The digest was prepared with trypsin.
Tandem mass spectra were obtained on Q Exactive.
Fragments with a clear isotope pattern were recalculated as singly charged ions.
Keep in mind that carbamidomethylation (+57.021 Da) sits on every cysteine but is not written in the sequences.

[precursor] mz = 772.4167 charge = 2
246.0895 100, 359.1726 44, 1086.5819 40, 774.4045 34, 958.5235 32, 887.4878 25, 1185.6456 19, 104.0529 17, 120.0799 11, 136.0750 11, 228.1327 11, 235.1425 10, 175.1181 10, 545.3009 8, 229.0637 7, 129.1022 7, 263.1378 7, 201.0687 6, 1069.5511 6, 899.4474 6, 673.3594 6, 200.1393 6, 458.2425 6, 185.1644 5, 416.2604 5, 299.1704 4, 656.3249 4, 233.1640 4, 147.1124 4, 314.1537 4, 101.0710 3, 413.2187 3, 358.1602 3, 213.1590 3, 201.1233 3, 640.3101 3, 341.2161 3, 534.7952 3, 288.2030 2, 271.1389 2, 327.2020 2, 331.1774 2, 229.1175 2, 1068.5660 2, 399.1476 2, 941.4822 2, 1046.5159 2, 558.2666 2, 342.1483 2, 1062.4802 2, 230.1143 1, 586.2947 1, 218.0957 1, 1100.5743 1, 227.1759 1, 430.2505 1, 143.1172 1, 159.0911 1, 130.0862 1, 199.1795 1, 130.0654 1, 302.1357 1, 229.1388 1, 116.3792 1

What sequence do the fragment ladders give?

The neutral mass is 1542.819 Da for the 2+ precursor at m/z 772.4167.

y series, read from the C-terminus, starting from water plus a proton (19.018):
y1 175.1181: +156.1003 = R
y2 288.2030: +113.0849 = L/I
y3 416.2604: +128.0574 = Q
y4 545.3009: +129.0405 = E
y5 673.3594: +128.0585 = Q
y6 774.4045: +101.0451 = T
y7 887.4878: +113.0833 = L/I
y8 958.5235: +71.0357 = A
y9 1086.5819: +128.0584 = Q
y10 1185.6456: +99.0637 = V
MH+ minus the last y ion: 358.18 = a gap that this step does not resolve

b ions: N-terminus first, starting mass one proton (1.007):
b2 246.0895: +245.0822 = possibly M + N
b3 359.1726: +113.0831 = L/I
b4 458.2425: +99.0699 = V
b5 586.2947: +128.0522 = Q

These steps get as far as [gap 245.0822]LVQALTQEQLR, leaving the gaps open. Leu and Ile weigh the same, so both are written L.

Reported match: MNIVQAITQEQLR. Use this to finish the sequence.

The gap of 245.0822 is MN, calculated 245.083.
Its calculated mass is 1542.819 Da, and the precursor gives 1542.819.

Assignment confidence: very strong, 99%
What each peak is: 246.0895 -> b(2); 359.1726 -> b(3); 1086.5819 -> y(9); 774.4045 -> y(6); 958.5235 -> y(8); 887.4878 -> y(7); 1185.6456 -> y(10); 104.0529 -> imm M; 228.1327 -> internal NI; 175.1181 -> y(1); 545.3009 -> y(4); 229.0637 -> b(2)-NH3; 1069.5511 -> y(9)-NH3; 673.3594 -> y(5); 200.1393 -> internal NI-CO; 458.2425 -> b(4); 185.1644 -> internal IV-CO; 416.2604 -> y(3); 299.1704 -> internal VQA; 656.3249 -> y(5)-NH3; 101.0710 -> imm Q; 213.1590 -> internal IV; 640.3101 -> b(6)-NH3; 341.2161 -> internal IVQ; 534.7952 -> y(9)-H2O++; 288.2030 -> y(2); 327.2020 -> internal NIV; 331.1774 -> a(3); 1068.5660 -> y(9)-H2O; 342.1483 -> b(3)-NH3; 230.1143 -> internal TQ; 586.2947 -> b(5); 218.0957 -> a(2); 229.1388 -> internal NI isotope